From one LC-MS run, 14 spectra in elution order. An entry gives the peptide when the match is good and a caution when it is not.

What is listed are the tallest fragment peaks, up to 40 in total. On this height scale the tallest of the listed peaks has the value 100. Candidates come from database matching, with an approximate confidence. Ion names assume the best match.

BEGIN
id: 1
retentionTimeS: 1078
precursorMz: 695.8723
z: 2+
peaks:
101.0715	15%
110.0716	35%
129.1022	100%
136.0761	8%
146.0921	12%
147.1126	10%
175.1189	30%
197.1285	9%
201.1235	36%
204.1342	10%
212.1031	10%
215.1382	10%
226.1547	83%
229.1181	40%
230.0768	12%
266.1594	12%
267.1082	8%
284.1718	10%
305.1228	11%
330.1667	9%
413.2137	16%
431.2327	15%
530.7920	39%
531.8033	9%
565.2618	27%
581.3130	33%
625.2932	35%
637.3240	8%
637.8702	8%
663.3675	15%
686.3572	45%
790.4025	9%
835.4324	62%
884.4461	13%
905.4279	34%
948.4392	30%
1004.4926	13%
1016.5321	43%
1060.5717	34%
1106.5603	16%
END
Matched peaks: 110.07 -> H immonium; 129.10 -> y1-18; 147.11 -> y1; 197.13 -> int. IT-18; 201.12 -> a2; 215.14 -> int. IT; 226.15 -> int. PK; 229.12 -> b2; 266.16 -> y2-18; 267.11 -> int. EH; 284.17 -> y2; 330.17 -> b3; 413.21 -> y3; 530.79 -> y9^2; 581.31 -> y10^2; 625.29 -> y5; 686.36 -> precursor-18^2; 835.43 -> y7; 1060.57 -> y9; 1106.56 -> b10
Best candidate: DITPKPIPDEHK picked at isotope +1
Estimated probability: 50%
Not ruled out: DITPKPLPDEHK picked at isotope +1 (50%)
I/L variants: identical fragment masses.

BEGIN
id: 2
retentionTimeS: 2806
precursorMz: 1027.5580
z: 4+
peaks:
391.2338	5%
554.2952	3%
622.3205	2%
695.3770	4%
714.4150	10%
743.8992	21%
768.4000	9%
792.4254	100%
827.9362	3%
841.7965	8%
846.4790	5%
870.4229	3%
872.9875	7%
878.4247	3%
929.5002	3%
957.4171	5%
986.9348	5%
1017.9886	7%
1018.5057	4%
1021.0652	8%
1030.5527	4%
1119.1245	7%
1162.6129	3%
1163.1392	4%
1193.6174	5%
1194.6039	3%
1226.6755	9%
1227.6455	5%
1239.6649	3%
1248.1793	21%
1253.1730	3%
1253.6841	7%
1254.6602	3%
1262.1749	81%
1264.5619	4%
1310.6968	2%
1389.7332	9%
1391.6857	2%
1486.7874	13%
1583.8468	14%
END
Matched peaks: 391.23 -> int. PPPV; 554.30 -> int. PPPVY; 695.38 -> y13^2; 714.42 -> y7; 743.90 -> y14^2; 768.40 -> b7; 792.43 -> y15^2; 827.94 -> y16^2; 841.80 -> b24^3; 872.99 -> b16^2; 929.50 -> y9; 1021.07 -> b19^2; 1030.55 -> y10; 1119.12 -> b21^2; 1193.62 -> y11; 1226.68 -> b23^2; 1253.17 -> b24-18^2; 1253.68 -> b24-17^2; 1262.17 -> b24^2; 1310.70 -> b25^2; 1389.73 -> y13; 1486.79 -> y14; 1583.85 -> y15
Best candidate: QASRPVEPPPTTITLRPQAPVSQAPPPVYTSQPATANLK picked at isotope +1
Estimated probability: 90%
PTMs: none | Formula: C183H297N51O56 | Share of listed intensity explained: 81% | Residues whose order the peaks leave open: Q1-E7, P8-R16, P17-A19, P20-V21, S22-Q23, P27-V28, S31-Q32, P33-K39

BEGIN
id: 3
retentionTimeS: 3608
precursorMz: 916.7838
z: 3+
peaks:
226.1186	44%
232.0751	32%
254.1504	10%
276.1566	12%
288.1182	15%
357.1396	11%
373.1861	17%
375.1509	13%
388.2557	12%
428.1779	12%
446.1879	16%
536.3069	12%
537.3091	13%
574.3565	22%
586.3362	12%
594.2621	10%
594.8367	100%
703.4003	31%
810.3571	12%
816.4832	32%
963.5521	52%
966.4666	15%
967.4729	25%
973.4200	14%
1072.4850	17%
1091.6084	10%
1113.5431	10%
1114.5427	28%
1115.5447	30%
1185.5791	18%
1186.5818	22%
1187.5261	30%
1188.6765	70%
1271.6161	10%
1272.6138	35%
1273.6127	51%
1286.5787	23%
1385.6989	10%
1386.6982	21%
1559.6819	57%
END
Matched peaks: 226.12 -> int. PQ; 232.08 -> b2; 373.19 -> int. PQF; 388.26 -> y3; 537.31 -> y9-18^2; 574.36 -> y5; 594.26 -> b11^2; 594.84 -> y10^2; 703.40 -> y6; 810.36 -> b8; 816.48 -> y7; 963.55 -> y8; 973.42 -> b9; 1072.49 -> b10; 1091.61 -> y9; 1187.53 -> b11; 1286.58 -> b12; 1559.68 -> b15
Best candidate: AC(cam)IEAGAHYVDVSGEPQFLESVQLK picked at isotope +1
Estimated probability: 99%
PTMs: carbamidomethylation on C2 | Formula: C121H187N31O40S | Share of listed intensity explained: 54% | Residues whose order the peaks leave open: A1-C2, I3-H8, S13-E15, S21-V22, Q23-K25

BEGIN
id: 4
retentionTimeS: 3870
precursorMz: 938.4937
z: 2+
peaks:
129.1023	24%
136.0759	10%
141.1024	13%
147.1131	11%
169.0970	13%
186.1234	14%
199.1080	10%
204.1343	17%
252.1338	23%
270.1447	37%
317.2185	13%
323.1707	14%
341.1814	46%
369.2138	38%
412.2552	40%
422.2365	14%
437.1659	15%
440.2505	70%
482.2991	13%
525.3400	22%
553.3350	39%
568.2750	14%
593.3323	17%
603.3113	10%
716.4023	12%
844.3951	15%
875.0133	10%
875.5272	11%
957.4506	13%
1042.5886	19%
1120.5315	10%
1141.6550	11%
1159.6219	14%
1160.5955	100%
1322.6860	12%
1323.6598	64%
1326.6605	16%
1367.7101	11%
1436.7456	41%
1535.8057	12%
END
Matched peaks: 129.10 -> y1-18; 136.08 -> Y immonium; 141.10 -> a2; 147.11 -> y1; 169.10 -> b2; 186.12 -> y2-18; 199.11 -> int. PT; 204.13 -> y2; 252.13 -> b3-18; 270.14 -> b3; 317.22 -> y3; 323.17 -> b4-18; 341.18 -> b4; 369.21 -> int. PTAV; 412.26 -> a5; 422.24 -> b5-18; 440.25 -> b5; 482.30 -> int. PTAVI; 525.34 -> a6; 553.34 -> b6; 568.28 -> int. PNDQI; 593.33 -> y5; 716.40 -> b7; 1160.60 -> y10; 1323.66 -> y11; 1436.75 -> y12; 1535.81 -> y13
Best candidate: APTAVIYPNDQIFQ(deam)IGK
Estimated probability: 95%
PTMs: deamidation on Q14 | Formula: C87H134N20O26 | Precursor error: -2.6 ppm | Share of listed intensity explained: 82% | Residues whose order the peaks leave open: A1-P2, P8-I12, F13-Q14

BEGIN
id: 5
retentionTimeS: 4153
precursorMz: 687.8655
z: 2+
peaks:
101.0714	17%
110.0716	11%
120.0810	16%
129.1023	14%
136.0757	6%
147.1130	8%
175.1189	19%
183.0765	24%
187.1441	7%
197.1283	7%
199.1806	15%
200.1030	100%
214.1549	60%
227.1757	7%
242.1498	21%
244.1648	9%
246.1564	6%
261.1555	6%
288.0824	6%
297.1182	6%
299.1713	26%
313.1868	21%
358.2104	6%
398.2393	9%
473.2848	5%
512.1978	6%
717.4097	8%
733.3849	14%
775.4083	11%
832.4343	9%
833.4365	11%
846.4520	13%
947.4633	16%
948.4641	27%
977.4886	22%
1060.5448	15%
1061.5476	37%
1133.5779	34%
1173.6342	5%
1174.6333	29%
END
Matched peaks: 101.07 -> a1; 175.12 -> y1; 214.15 -> a2; 242.15 -> b2; 299.17 -> b3; 398.24 -> b4; 775.41 -> y6; 846.45 -> y7; 977.49 -> y8; 1133.58 -> y10
Best candidate: (cam)-ALGVMASLVWDR
Estimated probability: 65%

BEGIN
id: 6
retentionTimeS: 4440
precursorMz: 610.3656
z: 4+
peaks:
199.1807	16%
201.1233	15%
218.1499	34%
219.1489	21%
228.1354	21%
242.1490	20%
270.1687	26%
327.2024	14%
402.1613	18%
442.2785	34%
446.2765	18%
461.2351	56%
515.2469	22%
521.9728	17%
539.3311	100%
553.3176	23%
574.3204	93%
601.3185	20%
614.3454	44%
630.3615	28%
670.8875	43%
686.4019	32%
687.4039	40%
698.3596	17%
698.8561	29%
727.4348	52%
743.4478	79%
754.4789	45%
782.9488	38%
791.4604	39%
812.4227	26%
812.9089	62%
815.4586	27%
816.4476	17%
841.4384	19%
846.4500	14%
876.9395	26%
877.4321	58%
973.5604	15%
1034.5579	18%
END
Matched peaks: 201.12 -> y2-17; 218.15 -> y2; 327.20 -> int. VLN; 446.28 -> b4; 614.35 -> y11^2; 630.36 -> b6; 670.89 -> y12^2; 727.43 -> y13^2; 743.45 -> b7; 754.48 -> y7; 782.95 -> y14-17^2; 791.46 -> y14^2
Best candidate: FGKLPSLLQIINC(cam)AKPLVLNAK picked at isotope +1
Estimated probability: 90%
PTMs: carbamidomethylation on C13 | Formula: C113H193N29O28S | Share of listed intensity explained: 34% | Residues whose order the peaks leave open: F1-L4, P5-S6, N12-K15, P16-N20, A21-K22

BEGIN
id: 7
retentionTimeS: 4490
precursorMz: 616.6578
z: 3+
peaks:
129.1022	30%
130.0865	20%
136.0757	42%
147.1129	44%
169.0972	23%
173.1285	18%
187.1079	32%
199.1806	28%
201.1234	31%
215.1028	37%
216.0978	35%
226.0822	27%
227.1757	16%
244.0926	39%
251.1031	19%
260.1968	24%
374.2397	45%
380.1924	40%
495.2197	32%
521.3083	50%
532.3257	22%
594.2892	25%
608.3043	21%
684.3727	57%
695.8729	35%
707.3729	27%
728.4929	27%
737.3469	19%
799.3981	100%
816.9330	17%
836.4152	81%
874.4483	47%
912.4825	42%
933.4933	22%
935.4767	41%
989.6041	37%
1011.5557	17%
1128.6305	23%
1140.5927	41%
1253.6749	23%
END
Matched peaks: 129.10 -> y1-18; 130.09 -> y1-17; 136.08 -> Y immonium; 147.11 -> y1; 187.11 -> a2; 215.10 -> b2; 260.20 -> y2; 374.24 -> y4; 380.19 -> int. IEH; 495.22 -> int. DIEH; 521.31 -> y5; 594.29 -> b5; 684.37 -> y6; 695.87 -> y12^2; 707.37 -> b6; 799.40 -> y7; 816.93 -> y14^2; 836.42 -> b7; 874.45 -> y15^2; 912.48 -> y8; 935.48 -> b8; 1011.56 -> y9; 1140.59 -> y10; 1253.67 -> y11
Best candidate: VDIEHIEVLDYFGGLK picked at isotope +1
Estimated probability: 99%
PTMs: none | Formula: C86H131N19O26 | Share of listed intensity explained: 70% | Residues whose order the peaks leave open: I3-E4

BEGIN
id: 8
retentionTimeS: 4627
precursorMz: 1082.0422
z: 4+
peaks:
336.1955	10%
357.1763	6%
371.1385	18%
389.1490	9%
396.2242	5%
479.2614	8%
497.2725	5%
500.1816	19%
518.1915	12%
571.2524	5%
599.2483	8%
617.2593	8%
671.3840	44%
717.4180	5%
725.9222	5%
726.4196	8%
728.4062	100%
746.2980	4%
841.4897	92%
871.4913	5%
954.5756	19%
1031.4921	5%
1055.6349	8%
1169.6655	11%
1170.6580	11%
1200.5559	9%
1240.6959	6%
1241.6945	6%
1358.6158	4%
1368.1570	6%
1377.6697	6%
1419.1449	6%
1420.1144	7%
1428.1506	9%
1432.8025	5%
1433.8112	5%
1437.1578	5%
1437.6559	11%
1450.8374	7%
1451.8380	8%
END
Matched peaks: 336.20 -> y6^2; 357.18 -> int. QEV; 371.14 -> b3-18; 389.15 -> b3; 396.22 -> int. PLAN; 497.27 -> int. PLANT; 500.18 -> b4-18; 518.19 -> b4; 599.25 -> b5-18; 617.26 -> b5; 671.38 -> y6; 725.92 -> y14^2; 726.42 -> y14^2 isotope; 728.41 -> y7; 746.30 -> b6; 841.49 -> y8; 954.58 -> y9; 1169.67 -> y11; 1240.70 -> y12; 1241.69 -> y12 isotope; 1428.15 -> b25-18^2; 1433.81 -> y14-17; 1437.16 -> b25^2; 1437.66 -> b25^2 isotope; 1450.84 -> y14; 1451.84 -> y14 isotope
Best candidate: EMQEVESNLQEVVFDHLHSTAYQGTPLANTILGPTANIR picked at isotope +2
Estimated probability: 80%
Not ruled out: EMQEVESN(deam)LQEVVFDHLHSTAYQGTPLANTILGPTANIR picked at isotope +1 (5%)
The 1 Da shift has two readings: isotope or deamidation.

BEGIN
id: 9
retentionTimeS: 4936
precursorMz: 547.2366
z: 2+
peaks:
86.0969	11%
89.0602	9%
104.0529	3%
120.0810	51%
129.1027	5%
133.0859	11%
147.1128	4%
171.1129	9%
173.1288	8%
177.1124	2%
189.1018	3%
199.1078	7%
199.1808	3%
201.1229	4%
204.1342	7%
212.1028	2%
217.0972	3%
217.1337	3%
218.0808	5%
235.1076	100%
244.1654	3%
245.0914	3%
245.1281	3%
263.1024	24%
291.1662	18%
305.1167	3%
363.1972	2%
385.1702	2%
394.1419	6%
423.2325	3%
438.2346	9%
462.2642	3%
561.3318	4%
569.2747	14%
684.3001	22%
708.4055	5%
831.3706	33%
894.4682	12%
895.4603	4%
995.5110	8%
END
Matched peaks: 104.05 -> M immonium; 120.08 -> F immonium; 129.10 -> y1-18; 147.11 -> y1; 204.13 -> y2; 235.11 -> a2; 245.09 -> b2-18; 263.10 -> b2; 291.17 -> y3; 394.14 -> int. FDM; 438.23 -> y4; 569.27 -> y5; 684.30 -> y6; 831.37 -> y7
Best candidate: N(deam)FFDMFSGK
Estimated probability: 98%
PTMs: deamidation on N1 | Formula: C51H68N10O15S | Precursor error: +0.0 ppm | Share of listed intensity explained: 69% | Residues whose order the peaks leave open: N1-F2

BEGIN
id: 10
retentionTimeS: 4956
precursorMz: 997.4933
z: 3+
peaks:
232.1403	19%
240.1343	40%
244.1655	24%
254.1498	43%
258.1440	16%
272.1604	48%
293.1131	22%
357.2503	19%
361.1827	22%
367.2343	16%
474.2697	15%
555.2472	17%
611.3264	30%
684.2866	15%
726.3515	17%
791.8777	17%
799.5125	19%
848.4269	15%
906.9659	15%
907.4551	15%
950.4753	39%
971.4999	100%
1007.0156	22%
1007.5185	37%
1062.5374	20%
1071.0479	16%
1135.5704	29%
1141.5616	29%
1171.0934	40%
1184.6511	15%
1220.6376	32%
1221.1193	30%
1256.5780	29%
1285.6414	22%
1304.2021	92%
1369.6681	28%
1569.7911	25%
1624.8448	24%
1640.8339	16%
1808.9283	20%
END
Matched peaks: 232.14 -> y2; 240.13 -> b3-18; 254.15 -> int. LSA-18; 258.14 -> b3; 272.16 -> int. LSA; 293.11 -> int. YE; 361.18 -> y3; 474.27 -> y4; 611.33 -> y5; 726.35 -> y6; 906.97 -> y17^2; 950.48 -> y18^2; 1007.02 -> y19^2; 1007.52 -> y19^2 isotope; 1062.54 -> y20-17^2; 1071.05 -> y20^2; 1135.57 -> y21^2; 1141.56 -> y10; 1171.09 -> y22^2; 1220.64 -> y23^2; 1256.58 -> y11; 1369.67 -> y12; 1569.79 -> y14; 1640.83 -> y15
Best candidate: GSLYEVAEQLSATASLLDSSQLDHIEGR picked at isotope +1
Estimated probability: 99%
PTMs: none | Formula: C127H205N35O48 | Share of listed intensity explained: 58% | Residues whose order the peaks leave open: G1-L3, Y4-E5, A12-T13, S15-L16, S19-L22, G27-R28

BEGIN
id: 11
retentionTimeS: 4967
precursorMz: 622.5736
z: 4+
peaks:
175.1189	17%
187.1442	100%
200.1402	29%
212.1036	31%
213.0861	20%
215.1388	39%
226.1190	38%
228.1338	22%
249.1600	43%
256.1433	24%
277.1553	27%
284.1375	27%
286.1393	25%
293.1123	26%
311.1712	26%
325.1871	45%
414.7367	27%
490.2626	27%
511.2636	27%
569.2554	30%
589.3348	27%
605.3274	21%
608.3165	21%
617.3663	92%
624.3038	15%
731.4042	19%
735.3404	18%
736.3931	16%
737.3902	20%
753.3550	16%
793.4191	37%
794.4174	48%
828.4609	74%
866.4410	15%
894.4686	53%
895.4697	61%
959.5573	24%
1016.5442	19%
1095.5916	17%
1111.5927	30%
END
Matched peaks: 249.16 -> a2; 277.16 -> b2; 325.19 -> int. PQV; 414.74 -> y7^2; 511.26 -> int. PQVW; 569.26 -> b4; 608.32 -> int. PQVWP; 617.37 -> y5; 731.40 -> y6; 735.34 -> b6-18; 753.36 -> b6; 828.46 -> y7; 866.44 -> b7; 1111.59 -> y9
Best candidate: YIYEPSLPQVWPWPNPPYIK
Estimated probability: 90%
PTMs: none | Formula: C125H171N25O29 | Precursor error: -0.9 ppm | Share of listed intensity explained: 37% | Termini: one end was not made by the enzyme | Residues whose order the peaks leave open: Y1-I2, Y3-E4, P5-S6, P8-W11, P12-W13, P16-K20

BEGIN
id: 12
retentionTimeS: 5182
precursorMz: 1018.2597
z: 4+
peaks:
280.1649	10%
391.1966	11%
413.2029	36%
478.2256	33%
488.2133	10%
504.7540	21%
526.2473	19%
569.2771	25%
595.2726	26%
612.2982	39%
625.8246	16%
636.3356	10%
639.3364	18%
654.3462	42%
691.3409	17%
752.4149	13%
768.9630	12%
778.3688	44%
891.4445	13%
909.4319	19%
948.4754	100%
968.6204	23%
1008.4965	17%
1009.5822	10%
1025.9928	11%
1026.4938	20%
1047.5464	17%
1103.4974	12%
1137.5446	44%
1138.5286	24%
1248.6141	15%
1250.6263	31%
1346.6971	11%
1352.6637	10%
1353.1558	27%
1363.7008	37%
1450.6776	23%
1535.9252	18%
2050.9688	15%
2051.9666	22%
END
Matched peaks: 391.20 -> y3; 413.20 -> int. PTVD; 478.23 -> y4; 488.21 -> int. PFEN; 526.25 -> int. PAEVE; 595.27 -> b6-17; 612.30 -> b6; 639.34 -> int. PAEVEL; 654.35 -> int. PTVDLQ; 691.34 -> y6; 778.37 -> y7; 891.44 -> y8; 909.43 -> b9; 948.48 -> y9; 1008.50 -> b10; 1025.99 -> y19^2; 1026.49 -> y19^2 isotope; 1047.55 -> y10; 1137.54 -> b11; 1248.61 -> y12; 1250.63 -> b12; 1346.70 -> b13-17; 1352.66 -> y25^2; 1353.16 -> y25^2 isotope; 1363.70 -> b13; 1450.68 -> y14; 2050.97 -> y19; 2051.97 -> y19 isotope
Best candidate: TGPENIPAEVELLPTVDLQPFENLSDSNVGLSNVSSER picked at isotope +3
Estimated probability: 85%
PTMs: none | Formula: C175H280N46O65 | Share of listed intensity explained: 79% | Residues whose order the peaks leave open: T1-I6, P7-E9, P14-Q19, P20-L24, S25-D26, S27-N28, N33-V34, S36-R38

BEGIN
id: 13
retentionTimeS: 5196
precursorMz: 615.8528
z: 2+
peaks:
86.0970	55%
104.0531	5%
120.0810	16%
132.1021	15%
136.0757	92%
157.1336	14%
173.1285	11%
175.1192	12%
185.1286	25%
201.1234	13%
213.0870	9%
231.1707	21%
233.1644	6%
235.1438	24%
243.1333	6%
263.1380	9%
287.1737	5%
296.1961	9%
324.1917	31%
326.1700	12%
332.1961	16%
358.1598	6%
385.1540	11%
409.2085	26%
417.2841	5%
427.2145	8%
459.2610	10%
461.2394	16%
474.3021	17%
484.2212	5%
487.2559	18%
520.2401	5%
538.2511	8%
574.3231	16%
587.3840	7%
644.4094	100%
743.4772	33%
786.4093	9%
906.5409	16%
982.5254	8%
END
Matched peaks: 86.10 -> L/I immonium; 120.08 -> F immonium; 132.10 -> y1; 157.13 -> a2; 185.13 -> b2; 231.17 -> y2; 326.17 -> int. PDI; 332.20 -> b3; 461.24 -> int. AFIE; 487.26 -> int. FIEP; 574.32 -> b5; 786.41 -> b7; 982.53 -> b9-18
Best candidate: IAFIEPDITVL
Estimated probability: 98%
PTMs: none | Formula: C59H95N11O17 | Precursor error: +0.2 ppm | Share of listed intensity explained: 33% | Termini: one end was not made by the enzyme | Residues whose order the peaks leave open: I1-A2, I4-E5, P6-D7, I8-T9

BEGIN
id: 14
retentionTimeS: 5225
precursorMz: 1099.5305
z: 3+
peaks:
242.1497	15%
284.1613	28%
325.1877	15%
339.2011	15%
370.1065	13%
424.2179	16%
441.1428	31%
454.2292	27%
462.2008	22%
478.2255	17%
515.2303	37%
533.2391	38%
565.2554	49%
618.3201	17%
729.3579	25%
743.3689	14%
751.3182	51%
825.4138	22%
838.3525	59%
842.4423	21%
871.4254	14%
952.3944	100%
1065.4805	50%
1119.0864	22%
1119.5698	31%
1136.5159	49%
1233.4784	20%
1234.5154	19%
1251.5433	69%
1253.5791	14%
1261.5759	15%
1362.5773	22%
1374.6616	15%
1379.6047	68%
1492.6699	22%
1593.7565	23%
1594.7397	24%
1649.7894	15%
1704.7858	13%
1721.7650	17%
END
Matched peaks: 242.15 -> int. LQ; 284.16 -> b3-18; 339.20 -> int. PLQ; 454.23 -> int. PLQD; 462.20 -> b4; 478.23 -> y4; 515.23 -> b5-18; 533.24 -> b5; 565.26 -> y5; 729.36 -> int. PLQDFQ; 743.37 -> b7; 751.32 -> y7; 838.35 -> y8; 871.43 -> b8; 952.39 -> y9; 1065.48 -> y10; 1136.52 -> y11; 1234.52 -> y12-17; 1251.54 -> y12; 1261.58 -> b11; 1362.58 -> y13-17; 1374.66 -> b12; 1379.60 -> y13; 1492.67 -> y14; 1593.76 -> y15; 1704.79 -> y16-17; 1721.77 -> y16
Best candidate: STIC(cam)APLQDFQLSIQTLQDALNSGESSSER picked at isotope +1
Estimated probability: 98%
PTMs: carbamidomethylation on C4 | Formula: C137H223N39O53S | Share of listed intensity explained: 77% | Residues whose order the peaks leave open: S1-C4, P6-L7, D9-Q11, S13-I14, G24-E25, S27-R30

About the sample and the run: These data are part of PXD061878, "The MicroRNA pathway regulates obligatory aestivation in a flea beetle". The sample was obtained from Psylliodes chrysocephalus. The digestion used trypsin. The mass spectrometer used was Q Exactive, with HCD as the fragmentation method.